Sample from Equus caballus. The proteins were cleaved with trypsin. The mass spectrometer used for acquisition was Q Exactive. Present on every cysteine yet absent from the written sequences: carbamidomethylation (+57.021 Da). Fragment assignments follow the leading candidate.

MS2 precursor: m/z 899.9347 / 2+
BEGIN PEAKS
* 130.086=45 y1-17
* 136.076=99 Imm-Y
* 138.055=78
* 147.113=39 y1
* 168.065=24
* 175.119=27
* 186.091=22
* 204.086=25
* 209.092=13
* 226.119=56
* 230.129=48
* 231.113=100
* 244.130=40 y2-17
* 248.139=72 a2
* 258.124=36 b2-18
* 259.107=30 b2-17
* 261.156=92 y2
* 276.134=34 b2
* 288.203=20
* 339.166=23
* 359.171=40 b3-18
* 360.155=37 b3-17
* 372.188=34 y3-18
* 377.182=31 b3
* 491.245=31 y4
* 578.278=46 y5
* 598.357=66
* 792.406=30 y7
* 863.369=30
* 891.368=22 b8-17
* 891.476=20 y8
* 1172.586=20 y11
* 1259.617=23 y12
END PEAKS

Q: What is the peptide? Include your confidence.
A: QFTYSSGHVTLSTENK - 99%

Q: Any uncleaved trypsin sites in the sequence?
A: No.